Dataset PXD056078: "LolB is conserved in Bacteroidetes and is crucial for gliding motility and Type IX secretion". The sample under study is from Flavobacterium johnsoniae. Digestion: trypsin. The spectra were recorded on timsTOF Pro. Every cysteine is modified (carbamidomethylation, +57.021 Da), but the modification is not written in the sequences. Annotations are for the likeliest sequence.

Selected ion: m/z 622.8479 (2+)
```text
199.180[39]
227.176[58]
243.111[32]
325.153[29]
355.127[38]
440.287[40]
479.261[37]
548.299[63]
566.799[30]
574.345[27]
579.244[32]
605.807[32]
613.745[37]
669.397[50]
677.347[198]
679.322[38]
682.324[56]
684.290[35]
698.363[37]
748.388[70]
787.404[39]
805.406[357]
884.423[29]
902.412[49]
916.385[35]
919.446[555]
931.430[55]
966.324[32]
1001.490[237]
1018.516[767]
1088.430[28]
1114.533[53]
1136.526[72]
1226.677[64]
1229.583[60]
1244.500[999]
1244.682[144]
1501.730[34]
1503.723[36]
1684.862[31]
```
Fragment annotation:
y5: 548.299
y6: 677.347
y7: 748.388
y8: 805.406
y9: 919.446
y10: 1018.516
b2: 227.176
b4: 440.287
y10-17: 1001.490
a2: 199.180
precursor: 1244.682
internal-NGA: 243.111
Top candidate: LIVNGAETQTAK, weak; IIVNGAETQTAK, weak
The sequence fits with Ile and with Leu.
Measured neutral mass: 1243.681 Da